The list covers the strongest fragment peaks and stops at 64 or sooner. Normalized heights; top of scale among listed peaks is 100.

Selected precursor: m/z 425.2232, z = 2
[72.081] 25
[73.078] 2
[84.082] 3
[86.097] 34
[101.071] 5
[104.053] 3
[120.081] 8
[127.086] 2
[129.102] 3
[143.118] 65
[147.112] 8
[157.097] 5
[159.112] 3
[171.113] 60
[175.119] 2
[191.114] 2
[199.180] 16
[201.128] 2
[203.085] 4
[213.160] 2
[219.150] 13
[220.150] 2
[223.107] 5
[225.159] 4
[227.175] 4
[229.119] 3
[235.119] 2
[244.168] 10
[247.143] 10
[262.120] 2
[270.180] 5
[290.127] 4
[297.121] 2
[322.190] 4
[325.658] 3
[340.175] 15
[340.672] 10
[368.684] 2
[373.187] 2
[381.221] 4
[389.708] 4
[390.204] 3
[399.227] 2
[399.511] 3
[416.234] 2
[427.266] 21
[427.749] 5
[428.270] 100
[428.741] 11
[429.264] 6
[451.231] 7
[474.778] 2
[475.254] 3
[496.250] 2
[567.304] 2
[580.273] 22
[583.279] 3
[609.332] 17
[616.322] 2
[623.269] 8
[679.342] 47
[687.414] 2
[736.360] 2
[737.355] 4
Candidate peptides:
1. AVVEEFR (confident, 98%)
Modifications: none
Molecular formula: C38H60N10O12
Calculated mass: 848.4392 Da
Intensity explained: 42%
Bonds covered: 6 of 6
Observed mass: 848.432 Da
Order not shown by the fragments: none
Peak assignments:
[72.081] 25 (immonium V)
[73.078] 2 (unassigned)
[84.082] 3 (unassigned)
[86.097] 34 (unassigned)
[101.071] 5 (unassigned)
[104.053] 3 (unassigned)
[120.081] 8 (immonium F)
[127.086] 2 (unassigned)
[129.102] 3 (unassigned)
[143.118] 65 (a_2)
[147.112] 8 (unassigned)
[157.097] 5 (unassigned)
[159.112] 3 (unassigned)
[171.113] 60 (b_2)
[175.119] 2 (y_1)
[191.114] 2 (unassigned)
[199.180] 16 (unassigned)
[201.128] 2 (unassigned)
[203.085] 4 (unassigned)
[213.160] 2 (unassigned)
[219.150] 13 (unassigned)
[220.150] 2 (unassigned)
[223.107] 5 (unassigned)
[225.159] 4 (unassigned)
[227.175] 4 (unassigned)
[229.119] 3 (internal VE)
[235.119] 2 (unassigned)
[244.168] 10 (unassigned)
[247.143] 10 (unassigned)
[262.120] 2 (unassigned)
[270.180] 5 (b_3)
[290.127] 4 (unassigned)
[297.121] 2 (unassigned)
[322.190] 4 (y_2)
[325.658] 3 (unassigned)
[340.175] 15 (y_5++)
[340.672] 10 (unassigned)
[368.684] 2 (unassigned)
[373.187] 2 (unassigned)
[381.221] 4 (unassigned)
[389.708] 4 (y_6++)
[390.204] 3 (unassigned)
[399.227] 2 (b_4)
[399.511] 3 (unassigned)
[416.234] 2 (unassigned)
[427.266] 21 (unassigned)
[427.749] 5 (unassigned)
[428.270] 100 (unassigned)
[428.741] 11 (unassigned)
[429.264] 6 (unassigned)
[451.231] 7 (y_3)
[474.778] 2 (unassigned)
[475.254] 3 (unassigned)
[496.250] 2 (unassigned)
[567.304] 2 (unassigned)
[580.273] 22 (y_4)
[583.279] 3 (unassigned)
[609.332] 17 (unassigned)
[616.322] 2 (unassigned)
[623.269] 8 (unassigned)
[679.342] 47 (y_5)
[687.414] 2 (unassigned)
[736.360] 2 (unassigned)
[737.355] 4 (unassigned)

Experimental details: The sample comes from Pseudomonas putida KT2440. Sample conditions: strain: KT2440; material: cell pellet; time: 10 hours. The proteins underwent trypsin digestion. Analysis was carried out on 6550 iFunnel Q-TOF LC/MS.